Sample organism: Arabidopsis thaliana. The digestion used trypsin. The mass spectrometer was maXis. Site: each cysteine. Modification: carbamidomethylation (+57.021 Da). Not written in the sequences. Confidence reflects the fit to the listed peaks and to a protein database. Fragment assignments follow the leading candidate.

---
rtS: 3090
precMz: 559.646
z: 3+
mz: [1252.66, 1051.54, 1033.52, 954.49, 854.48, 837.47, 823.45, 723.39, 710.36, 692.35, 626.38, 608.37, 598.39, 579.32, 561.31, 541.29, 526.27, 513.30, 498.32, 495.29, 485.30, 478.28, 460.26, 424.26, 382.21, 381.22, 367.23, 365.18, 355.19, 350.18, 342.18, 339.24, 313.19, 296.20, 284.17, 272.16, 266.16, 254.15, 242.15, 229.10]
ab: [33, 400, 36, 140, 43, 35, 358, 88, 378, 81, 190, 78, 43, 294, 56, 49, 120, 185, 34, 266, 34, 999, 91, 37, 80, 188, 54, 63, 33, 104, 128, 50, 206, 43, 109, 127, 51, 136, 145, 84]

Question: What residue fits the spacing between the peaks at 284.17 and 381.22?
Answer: The residue mass of proline (P) is 97.05, which matches the gap of 97.05.

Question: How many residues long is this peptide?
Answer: 15 residues long.

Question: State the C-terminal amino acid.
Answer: The residue is lysine (K).

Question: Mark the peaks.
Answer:
229.10  int(PM)
242.15  b2+
254.15  int(AIS-H2O)
266.16  y2-H2O+
272.16  int(AIS)
284.17  y2+
313.19  b3+
342.18  int(LPM)
381.22  y3+
460.26  y4-H2O+
478.28  y4+
485.30  a5+
495.29  b5-H2O+
513.30  b5+
526.27  y9++
561.31  y5-H2O+
579.32  y5+
598.39  a6+
608.37  b6-H2O+
626.38  b6+
692.35  y6-H2O+
710.36  y6+
823.45  y7+
854.48  b8+
954.49  y8+
1033.52  y9-H2O+
1051.54  y9+

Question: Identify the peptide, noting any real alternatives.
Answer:
1) IQAISLPMIMTPPHK 0.99

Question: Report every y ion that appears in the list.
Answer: y2, y3, y4, y5, y6, y7, y8 and y9.